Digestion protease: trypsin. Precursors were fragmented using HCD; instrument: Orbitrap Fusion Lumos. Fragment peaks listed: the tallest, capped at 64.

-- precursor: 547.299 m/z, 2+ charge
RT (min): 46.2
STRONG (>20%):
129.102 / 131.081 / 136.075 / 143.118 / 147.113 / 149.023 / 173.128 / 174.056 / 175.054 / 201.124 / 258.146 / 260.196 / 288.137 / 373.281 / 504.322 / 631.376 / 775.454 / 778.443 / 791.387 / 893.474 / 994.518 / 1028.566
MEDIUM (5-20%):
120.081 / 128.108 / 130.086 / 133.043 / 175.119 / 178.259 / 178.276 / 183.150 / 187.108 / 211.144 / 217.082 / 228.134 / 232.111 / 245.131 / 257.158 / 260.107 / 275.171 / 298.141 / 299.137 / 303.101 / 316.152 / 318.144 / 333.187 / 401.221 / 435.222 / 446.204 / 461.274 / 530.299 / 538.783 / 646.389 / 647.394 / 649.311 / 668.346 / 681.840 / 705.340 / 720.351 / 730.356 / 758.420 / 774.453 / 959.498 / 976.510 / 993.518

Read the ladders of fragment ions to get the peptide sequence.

A neutral mass of 1092.583 Da follows from the precursor at m/z 547.299 with charge 2+.

The y series is read from the C-terminus and starts from water plus a proton (19.018):
y1 147.113: +128.095 = K
y2 275.171: +128.058 = Q
y4 461.274: +186.103 = a gap that could be S + V
y6 631.376: +170.102 = a gap that could be A + V, or G + L/I
y7 778.443: +147.067 = F
y8 893.474: +115.031 = D
y9 994.518: +101.044 = T
From the final y ion to the full peptide (MH+): 99.07 = V

Beginning at a proton (1.007), read the b ions from the N-terminus:
b2 201.124: +200.117 = a gap that could be L/I + S, or T + V
b3 316.152: +115.028 = D
b? 720.351: +404.199 = an unread stretch
Difference between MH+ less water and the last b ion: 355.23 = an unread stretch

Joining the ladders at b 720.351 and y 461.274: 87.03 = S
Joining the ladders at b 720.351 and y 275.171: 99.08 = V

Sequence with mass gaps: VTDF[170.102 Da]SVQK.

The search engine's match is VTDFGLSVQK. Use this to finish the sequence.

170.102 = GL (calculated 170.106)
Total: 1092.582 Da calculated, 1092.583 Da from the precursor.

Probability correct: 99%
Identified fragments:
- 147.113: y1+
- 275.171: y2+
- 461.274: y4+
- 631.376: y6+
- 778.443: y7+
- 893.474: y8+
- 994.518: y9+
- 201.124: b2+
- 316.152: b3+
- 720.351: b7+
- 129.102: y1-H2O+
- 130.086: y1-NH3+
- 257.158: y2-H2O+
- 258.146: y2-NH3+
- 976.510: y9-H2O+
- 298.141: b3-H2O+
- 173.128: a2+
- 538.783: p-NH3++
- 120.081: Imm-F